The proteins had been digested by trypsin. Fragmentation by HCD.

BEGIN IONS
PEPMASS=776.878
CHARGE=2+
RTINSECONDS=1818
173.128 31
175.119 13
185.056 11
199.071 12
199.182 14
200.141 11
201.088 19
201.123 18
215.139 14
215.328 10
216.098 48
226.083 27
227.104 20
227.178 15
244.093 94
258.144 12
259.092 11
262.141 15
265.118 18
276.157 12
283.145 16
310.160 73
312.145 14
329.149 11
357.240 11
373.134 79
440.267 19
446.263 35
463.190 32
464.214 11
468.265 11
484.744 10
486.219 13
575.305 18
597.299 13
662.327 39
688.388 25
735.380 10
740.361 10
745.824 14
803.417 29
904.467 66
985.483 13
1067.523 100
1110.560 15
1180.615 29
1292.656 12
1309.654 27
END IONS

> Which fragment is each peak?
216.098	a2
226.083	b2-H2O
244.093	b2
258.144	y2-H2O
259.092	internal EE
265.118	internal YT
276.157	y2
373.134	b3
446.263	y4
486.219	b4
575.305	y5
688.388	y6
803.417	y7
904.467	y8
1067.523	y9
1180.615	y10
1309.654	y11

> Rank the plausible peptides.
NEELYTDLEGIEK
Chance of being right: 99%

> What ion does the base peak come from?
You are looking at y9 at m/z 1067.523, which corresponds to the last 9 residues (YTDLEGIEK), charge 1+.

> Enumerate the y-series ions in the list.
y2, y4, y5, y6, y7, y8, y9, y10 and y11.

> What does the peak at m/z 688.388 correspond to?
The ion y6 accounts for m/z 688.388: the last 6 residues (LEGIEK), charge 1+.

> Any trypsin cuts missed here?
None.